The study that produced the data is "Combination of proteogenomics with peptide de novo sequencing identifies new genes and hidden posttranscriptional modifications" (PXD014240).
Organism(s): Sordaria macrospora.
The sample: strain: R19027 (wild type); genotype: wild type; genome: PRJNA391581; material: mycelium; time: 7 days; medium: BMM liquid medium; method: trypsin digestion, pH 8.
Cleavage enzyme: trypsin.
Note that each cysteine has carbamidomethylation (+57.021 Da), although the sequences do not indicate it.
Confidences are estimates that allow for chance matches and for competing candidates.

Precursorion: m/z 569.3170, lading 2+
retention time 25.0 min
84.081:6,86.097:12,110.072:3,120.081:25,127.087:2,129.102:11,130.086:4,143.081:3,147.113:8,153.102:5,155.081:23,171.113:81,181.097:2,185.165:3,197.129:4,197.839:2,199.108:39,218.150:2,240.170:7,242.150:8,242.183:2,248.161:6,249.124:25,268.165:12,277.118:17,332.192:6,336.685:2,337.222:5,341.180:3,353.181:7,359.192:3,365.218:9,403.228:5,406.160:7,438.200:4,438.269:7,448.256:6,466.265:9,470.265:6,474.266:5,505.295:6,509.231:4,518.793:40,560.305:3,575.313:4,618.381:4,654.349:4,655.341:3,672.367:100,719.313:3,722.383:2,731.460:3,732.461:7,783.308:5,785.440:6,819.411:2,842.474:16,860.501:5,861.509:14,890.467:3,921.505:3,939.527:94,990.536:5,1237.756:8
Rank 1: TPPDTHKTLK (90%)
Modified residues: none; Calculated monoisotopic mass: 1136.6190 Da; Share of listed intensity explained: 45%; Cleavages seen: 4 of 9; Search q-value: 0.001; Order not fixed by the main ion series: D4-L9
Peak identities: Imm-K-NH3 = 84.081; Imm-L/I = 86.097; Imm-H = 110.072; y1-H2O+ = 129.102; y1-NH3+ = 130.086; y1+ = 147.113; a2+ = 171.113; b2-H2O+ = 181.097; b2+ = 199.108; a3+ = 268.165; y8++ = 470.265; y9++ = 518.793; y7+ = 842.474; y8+ = 939.527